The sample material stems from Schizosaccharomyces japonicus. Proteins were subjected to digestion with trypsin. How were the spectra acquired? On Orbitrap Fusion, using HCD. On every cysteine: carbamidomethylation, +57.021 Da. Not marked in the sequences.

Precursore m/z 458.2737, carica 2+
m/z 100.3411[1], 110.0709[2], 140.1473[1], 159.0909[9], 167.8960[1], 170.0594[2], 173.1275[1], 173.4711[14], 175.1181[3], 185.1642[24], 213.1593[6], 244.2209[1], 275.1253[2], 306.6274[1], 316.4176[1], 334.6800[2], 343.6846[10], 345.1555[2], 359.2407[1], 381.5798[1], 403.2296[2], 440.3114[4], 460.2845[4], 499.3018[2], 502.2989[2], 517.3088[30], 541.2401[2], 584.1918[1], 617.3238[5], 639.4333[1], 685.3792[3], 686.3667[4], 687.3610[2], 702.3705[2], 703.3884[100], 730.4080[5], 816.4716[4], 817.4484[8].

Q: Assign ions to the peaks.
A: 175.1181 y1 +R; 359.2407 y3 +IA; 460.2845 y4 +T; 517.3088 y5 +G; 703.3884 y6 +W; 816.4716 y7 +I; 213.1593 b2 +VI; 499.3018 y5-H2O; 685.3792 y6-H2O; 686.3667 y6-NH3; 343.6846 y6-NH3 2+; 185.1642 a2; 345.1555 internal WGT; 159.0909 W immonium

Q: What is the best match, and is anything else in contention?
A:
1. VIWGTIAR, 0.99